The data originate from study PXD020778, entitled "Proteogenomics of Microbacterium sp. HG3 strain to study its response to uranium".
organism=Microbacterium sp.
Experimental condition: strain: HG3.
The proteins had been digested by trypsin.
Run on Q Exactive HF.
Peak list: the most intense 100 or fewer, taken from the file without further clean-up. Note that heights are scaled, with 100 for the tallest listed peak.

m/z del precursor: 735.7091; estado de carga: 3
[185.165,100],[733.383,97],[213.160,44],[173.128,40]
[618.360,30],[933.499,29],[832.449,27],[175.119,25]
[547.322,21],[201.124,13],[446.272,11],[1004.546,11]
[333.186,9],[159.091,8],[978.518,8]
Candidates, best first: {"VLSDNWKGEATATVDATLASR": "99%"}
PTMs: none
Elemental formula: C94H153N27O34
Calculated monoisotopic mass: 2204.1073 Da
Precursor error: -0.8 ppm
Matched intensity: 98%
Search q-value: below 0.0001
Residues whose order the peaks leave open: V1-L2, S3-T11, A19-S20
Ion assignments: 159.091 imm. W, 173.128 int(LS-CO), 175.119 y1, 185.165 a2, 201.124 int(LS), 213.160 b2, 333.186 y3, 446.272 y4, 547.322 y5, 618.360 y6, 733.383 y7, 832.449 y8, 933.499 y9, 1004.546 y10